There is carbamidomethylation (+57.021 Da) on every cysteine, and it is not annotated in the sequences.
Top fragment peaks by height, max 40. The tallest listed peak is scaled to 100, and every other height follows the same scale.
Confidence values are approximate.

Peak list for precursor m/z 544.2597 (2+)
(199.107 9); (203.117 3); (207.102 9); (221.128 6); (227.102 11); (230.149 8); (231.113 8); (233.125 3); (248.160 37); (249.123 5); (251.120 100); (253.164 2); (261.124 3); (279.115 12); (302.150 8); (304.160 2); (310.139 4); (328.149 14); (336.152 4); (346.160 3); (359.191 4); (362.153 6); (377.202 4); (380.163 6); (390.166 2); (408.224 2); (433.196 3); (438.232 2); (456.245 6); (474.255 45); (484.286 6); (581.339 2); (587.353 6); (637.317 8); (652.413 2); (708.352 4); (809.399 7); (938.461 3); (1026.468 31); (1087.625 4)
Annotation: {"y2+ +TK": 248.160, "y3+ +Q[Deamidated]": 377.202, "y4+ +P": 474.255, "y5+ +Y": 637.317, "y6+ +A": 708.352, "y7+ +T": 809.399, "b2+ +MF": 279.115, "b3+ +T": 380.163, "y2-H2O+": 230.149, "y3-H2O+": 359.191, "y4-H2O+": 456.245, "y8-H2O+": 938.461, "b3-H2O+": 362.153, "a2+": 251.120, "int PQ[Deamidated]-CO": 199.107, "int FT-CO": 221.128, "int PQ[Deamidated]": 227.102, "int FT-H2O": 231.113, "int FT": 249.123, "int YP": 261.124, "int PQ[Deamidated]T-H2O": 310.139, "int PQ[Deamidated]T": 328.149, "int TAY": 336.152, "int YPQ[Deamidated]": 390.166}
Top hit: MFTAYPQ[Deamidated]TK
Probability: 99%
PTMs: deamidation on Q7
Chemical formula: C50H74N10O15S
Cleavages seen: 6 of 8
Observed mass: 1086.505 Da
Residues whose order the peaks leave open: M1-F2, T8-K9

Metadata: The sample: extract: tryptic peptide digest. enzyme=trypsin. Run on timsTOF HT.